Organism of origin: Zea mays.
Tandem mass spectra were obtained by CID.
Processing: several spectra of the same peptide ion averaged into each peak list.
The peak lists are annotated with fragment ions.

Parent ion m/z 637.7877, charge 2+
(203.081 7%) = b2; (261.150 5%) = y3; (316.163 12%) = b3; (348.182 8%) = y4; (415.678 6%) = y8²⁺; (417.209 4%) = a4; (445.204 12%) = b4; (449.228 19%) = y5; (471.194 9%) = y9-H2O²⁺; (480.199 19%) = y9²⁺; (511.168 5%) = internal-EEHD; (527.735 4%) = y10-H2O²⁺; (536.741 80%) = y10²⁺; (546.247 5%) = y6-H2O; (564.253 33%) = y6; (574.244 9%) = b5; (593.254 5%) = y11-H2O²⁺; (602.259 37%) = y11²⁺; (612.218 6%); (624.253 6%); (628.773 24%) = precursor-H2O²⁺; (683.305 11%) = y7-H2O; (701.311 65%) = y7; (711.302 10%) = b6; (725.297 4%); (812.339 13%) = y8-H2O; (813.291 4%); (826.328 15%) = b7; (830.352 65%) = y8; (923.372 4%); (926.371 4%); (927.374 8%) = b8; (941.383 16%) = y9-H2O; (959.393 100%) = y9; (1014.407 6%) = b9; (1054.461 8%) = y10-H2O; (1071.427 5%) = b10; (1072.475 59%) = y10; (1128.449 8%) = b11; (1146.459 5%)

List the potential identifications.
AMIEEHDTSGGK (99%)

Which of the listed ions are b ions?
b2, b3, b4, b5, b6, b7, b8, b9, b10 and b11.

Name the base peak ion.
The ion at m/z 959.393 is y9, corresponding to the last 9 residues (EEHDTSGGK), charge 1+.

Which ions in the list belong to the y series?
y3, y4, y5, y6, y7, y8, y9, y10 and y11.